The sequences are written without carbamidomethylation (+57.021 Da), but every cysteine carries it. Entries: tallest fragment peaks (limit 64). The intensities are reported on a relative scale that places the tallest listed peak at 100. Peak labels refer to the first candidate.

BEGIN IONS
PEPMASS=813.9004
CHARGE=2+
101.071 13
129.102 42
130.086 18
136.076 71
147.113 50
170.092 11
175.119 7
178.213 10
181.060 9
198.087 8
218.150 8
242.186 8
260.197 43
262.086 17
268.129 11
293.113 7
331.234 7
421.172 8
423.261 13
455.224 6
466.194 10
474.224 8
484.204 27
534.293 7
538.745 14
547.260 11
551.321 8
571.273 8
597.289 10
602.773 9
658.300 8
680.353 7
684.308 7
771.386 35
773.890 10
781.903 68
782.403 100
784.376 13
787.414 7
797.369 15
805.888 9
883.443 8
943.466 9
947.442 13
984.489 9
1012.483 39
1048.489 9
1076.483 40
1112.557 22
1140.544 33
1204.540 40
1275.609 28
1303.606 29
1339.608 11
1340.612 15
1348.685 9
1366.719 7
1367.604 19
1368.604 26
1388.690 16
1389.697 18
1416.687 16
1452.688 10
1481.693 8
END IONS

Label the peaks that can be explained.
147.113: y1 +K | 260.197: y2 +L | 423.261: y3 +Y | 551.321: y4 +Q | 1112.557: y9 | 262.086: b2 +NM(ox) | 784.376: b7 | 947.442: b8 +Y | 474.224: b8++ | 1076.483: b9 +E | 538.745: b9++ | 1204.540: b10 +Q | 602.773: b10++ | 1367.604: b11 +Y | 684.308: b11++ | 129.102: y1-H2O | 130.086: y1-NH3 | 242.186: y2-H2O | 534.293: y4-NH3 | 1348.685: y11-NH3 | 198.087: b2-CH4SO | 883.443: b8-CH4SO | 1012.483: b9-CH4SO | 1140.544: b10-CH4SO | 1303.606: b11-CH4SO | 1416.687: b12-CH4SO | 1048.489: a9 | 1339.608: a11 | 781.903: p-CH4SO++ | 421.172: internal YEQ | 101.071: Q immonium | 136.076: Y immonium | 782.403: p-CH4SO++ 13C | 1340.612: a11 13C | 1368.604: b11 13C

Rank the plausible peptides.
NM(ox)PRPTAYEQYLK, 0.99

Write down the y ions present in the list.
y1, y2, y3, y4 and y9.